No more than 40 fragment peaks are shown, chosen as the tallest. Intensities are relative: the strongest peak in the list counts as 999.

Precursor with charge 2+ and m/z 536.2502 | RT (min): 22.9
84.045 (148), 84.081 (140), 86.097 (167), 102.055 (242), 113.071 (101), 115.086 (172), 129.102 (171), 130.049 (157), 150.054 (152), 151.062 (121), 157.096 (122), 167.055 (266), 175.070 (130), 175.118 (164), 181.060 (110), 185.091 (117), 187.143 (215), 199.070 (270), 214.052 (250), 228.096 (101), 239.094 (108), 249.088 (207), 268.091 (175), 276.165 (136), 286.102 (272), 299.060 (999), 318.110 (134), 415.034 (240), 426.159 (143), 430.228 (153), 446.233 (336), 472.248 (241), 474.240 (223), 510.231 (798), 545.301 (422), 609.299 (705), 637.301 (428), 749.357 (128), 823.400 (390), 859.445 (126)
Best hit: TM[Oxidation]SVYGGAGGR
How sure: 0.90
Other possibilities: n/a
PTMs: oxidation on M2; Theoretical neutral mass: 1070.4815 Da; Explained intensity: 17%; Cleavages seen: 4 of 10; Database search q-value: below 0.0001; Measured neutral mass: 1070.486 Da
Marked peaks:
| m/z | ion |
|---|---|
| 637.301 | y7 |
| 823.400 | y9 |
| 474.240 | y6 |
| 249.088 | b2 |
| 175.118 | y1 |
| 318.110 | b3-H2O |
| 185.091 | b2-CH4SO |

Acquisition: The sample was sourced from Sparus aurata. The sample: material: skin mucus; treatment: hypoxia. Proteolysis: trypsin. The experiment used Q Exactive as its mass spectrometer.